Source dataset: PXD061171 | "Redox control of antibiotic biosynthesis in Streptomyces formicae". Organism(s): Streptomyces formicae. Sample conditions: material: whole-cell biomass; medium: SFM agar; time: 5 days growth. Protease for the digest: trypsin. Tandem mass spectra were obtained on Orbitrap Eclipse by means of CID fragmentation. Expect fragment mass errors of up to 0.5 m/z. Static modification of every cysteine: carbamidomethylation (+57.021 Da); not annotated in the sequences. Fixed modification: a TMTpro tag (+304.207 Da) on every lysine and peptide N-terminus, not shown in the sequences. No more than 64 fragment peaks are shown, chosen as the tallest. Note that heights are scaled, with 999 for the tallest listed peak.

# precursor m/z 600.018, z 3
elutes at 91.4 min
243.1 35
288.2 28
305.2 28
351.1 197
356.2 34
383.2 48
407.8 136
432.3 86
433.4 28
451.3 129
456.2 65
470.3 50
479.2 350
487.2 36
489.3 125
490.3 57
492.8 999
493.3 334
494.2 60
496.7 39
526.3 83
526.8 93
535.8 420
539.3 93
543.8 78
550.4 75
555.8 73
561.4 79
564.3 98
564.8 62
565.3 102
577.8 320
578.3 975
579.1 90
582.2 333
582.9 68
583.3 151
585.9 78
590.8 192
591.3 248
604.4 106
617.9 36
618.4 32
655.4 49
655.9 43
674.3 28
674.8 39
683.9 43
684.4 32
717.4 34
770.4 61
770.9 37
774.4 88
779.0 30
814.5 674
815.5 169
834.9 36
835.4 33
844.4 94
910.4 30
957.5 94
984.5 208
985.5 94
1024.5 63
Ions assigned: {"y2 +LR": 288.2, "y4 +GS": 432.3, "y5 +G": 489.3, "y7 +DL": 717.4, "y8 +G": 774.4, "y10 +PI": 984.5, "y10^2": 492.8, "b3 +LDA": 604.4, "b5 +PI": 814.5, "b5^2": 407.8, "b7 +PI": 1024.5, "b10^2 +GDL": 655.4, "y4 13C": 433.4, "b5 13C": 815.5, "y10 13C": 985.5}
Sequence: LDAPIPIGDLGGSLR, 0.99
Modifications: only the fixed ones; Formula: C74[13C]7H137N19[15N]2O24; Monoisotopic mass: 1797.0321 Da; Explained intensity: 33%; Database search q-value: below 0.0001; Protein: Protein PhoH2 (KY5_5154, A0A291QEY8); Organism: Streptomyces formicae; Residues the ladder does not order: L1-A3, P4-I5, P6-I7, D9-L10, G12-S13, L14-R15